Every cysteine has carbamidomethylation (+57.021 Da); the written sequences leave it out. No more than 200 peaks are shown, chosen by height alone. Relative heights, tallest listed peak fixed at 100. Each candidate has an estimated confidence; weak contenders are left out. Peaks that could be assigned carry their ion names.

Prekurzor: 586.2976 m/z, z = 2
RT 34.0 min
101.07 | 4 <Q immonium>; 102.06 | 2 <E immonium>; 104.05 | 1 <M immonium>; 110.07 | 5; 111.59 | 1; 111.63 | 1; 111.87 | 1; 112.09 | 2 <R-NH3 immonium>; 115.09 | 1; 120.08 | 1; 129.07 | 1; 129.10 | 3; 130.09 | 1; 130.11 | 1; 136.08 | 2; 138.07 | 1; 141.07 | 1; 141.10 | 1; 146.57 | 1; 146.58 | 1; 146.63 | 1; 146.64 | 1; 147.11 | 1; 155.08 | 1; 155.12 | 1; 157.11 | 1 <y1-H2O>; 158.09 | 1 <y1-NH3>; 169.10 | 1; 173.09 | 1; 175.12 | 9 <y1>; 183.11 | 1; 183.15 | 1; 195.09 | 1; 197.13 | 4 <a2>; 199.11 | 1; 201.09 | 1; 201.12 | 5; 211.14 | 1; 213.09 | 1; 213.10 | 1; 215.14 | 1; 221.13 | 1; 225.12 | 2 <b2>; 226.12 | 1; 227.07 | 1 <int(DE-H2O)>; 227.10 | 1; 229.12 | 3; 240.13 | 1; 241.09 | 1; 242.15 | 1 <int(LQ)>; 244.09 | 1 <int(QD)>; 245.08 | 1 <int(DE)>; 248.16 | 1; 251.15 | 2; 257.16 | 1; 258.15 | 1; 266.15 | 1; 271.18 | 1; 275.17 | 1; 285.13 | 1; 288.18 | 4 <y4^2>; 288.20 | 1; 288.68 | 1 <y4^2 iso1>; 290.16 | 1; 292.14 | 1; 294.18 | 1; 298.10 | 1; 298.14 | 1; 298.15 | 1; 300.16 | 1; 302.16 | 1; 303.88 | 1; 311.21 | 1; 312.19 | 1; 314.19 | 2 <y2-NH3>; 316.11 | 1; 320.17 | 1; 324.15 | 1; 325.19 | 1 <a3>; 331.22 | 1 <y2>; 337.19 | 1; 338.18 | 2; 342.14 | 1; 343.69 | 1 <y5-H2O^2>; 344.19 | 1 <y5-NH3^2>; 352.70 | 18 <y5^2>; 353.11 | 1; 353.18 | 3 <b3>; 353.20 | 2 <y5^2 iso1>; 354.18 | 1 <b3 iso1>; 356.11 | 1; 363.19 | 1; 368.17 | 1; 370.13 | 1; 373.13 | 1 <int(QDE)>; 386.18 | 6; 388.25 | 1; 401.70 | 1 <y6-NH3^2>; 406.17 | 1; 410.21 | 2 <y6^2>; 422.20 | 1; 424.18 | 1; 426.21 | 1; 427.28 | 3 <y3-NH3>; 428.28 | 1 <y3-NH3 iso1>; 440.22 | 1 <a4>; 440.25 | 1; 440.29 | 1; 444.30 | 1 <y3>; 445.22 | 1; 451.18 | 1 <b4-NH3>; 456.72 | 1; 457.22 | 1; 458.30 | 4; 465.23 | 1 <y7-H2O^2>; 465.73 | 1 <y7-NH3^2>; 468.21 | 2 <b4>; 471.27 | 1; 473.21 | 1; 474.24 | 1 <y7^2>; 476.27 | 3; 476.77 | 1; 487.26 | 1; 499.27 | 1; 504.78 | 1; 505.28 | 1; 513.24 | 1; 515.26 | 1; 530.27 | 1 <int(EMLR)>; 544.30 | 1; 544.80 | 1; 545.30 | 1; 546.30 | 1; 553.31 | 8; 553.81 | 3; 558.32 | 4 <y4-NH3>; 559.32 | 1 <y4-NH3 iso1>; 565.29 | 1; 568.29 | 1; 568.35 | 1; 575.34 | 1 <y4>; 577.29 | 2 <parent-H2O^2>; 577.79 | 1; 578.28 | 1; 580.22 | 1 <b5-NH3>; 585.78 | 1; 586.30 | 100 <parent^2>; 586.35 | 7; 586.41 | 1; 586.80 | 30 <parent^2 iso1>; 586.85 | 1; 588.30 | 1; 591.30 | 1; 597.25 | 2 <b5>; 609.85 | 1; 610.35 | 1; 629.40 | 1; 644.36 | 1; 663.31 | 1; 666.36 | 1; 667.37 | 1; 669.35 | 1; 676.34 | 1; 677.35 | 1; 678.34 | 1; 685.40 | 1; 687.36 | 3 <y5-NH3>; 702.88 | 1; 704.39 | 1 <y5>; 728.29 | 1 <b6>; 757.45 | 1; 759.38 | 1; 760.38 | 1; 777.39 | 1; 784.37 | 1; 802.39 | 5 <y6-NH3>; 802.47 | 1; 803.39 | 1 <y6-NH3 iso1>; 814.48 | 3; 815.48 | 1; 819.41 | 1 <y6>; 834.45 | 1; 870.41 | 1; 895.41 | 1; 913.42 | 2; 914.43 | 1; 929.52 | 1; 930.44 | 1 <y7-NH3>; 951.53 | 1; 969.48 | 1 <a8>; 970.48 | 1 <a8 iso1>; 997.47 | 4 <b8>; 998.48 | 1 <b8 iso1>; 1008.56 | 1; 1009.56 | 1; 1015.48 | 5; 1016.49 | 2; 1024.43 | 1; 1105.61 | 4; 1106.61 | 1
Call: (-17.03)-QLQDEMLRR, 0.99
Calculated mass: 1170.5815 Da | Error: -0.8 ppm | Intensity explained: 62% | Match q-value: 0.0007

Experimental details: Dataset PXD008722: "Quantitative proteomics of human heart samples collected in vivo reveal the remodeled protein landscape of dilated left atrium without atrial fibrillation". This one is from Homo sapiens. Sample details: material: right atrium biopsy; clinical group: mitral valve regurgitation; fraction: 2. Peptides were generated by digestion with trypsin. Fragment spectra were generated by HCD and measured on Q Exactive.